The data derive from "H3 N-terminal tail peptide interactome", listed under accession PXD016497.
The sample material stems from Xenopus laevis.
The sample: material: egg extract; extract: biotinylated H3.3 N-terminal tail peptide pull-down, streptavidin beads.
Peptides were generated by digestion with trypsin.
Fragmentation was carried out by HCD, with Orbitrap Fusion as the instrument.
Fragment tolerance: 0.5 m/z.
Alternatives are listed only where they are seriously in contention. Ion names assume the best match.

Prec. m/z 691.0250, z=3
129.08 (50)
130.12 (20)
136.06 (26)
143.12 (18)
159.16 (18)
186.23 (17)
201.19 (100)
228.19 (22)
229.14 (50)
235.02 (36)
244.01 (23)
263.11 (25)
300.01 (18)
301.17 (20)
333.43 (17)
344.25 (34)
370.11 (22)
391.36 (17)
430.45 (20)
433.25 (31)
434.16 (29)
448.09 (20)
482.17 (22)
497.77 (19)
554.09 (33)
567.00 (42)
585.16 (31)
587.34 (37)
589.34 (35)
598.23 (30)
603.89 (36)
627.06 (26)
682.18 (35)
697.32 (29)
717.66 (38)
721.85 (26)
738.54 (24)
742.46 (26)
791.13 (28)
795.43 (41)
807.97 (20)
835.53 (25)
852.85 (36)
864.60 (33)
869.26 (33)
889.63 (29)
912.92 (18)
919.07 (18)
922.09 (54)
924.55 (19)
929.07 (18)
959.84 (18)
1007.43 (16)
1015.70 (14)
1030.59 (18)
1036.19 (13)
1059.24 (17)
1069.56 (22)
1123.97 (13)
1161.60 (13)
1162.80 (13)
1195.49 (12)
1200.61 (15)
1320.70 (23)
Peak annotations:
  159.16 y3^2 +GIK
  1320.70 y12
  717.66 y13^2 +L
  791.13 y14^2 +F
  864.60 y15^2 +F
  922.09 y16^2 +D
  229.14 b2 +DI
  344.25 b3 +D
  129.08 y1-18
  869.26 b15-18^2
  201.19 a2
Suggested sequence: DIDFFLTETEKQVTSGIK (confidence 0.99)
Chemical formula: C93H147N21O32
Calculated monoisotopic mass: 2070.0521 Da
Precursor mass error: +0.5 ppm
Matched intensity: 27%
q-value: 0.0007
Precursor neutral mass: 2070.053 Da
Residues the ladder does not order: D1-I2, T7-S15, G16-K18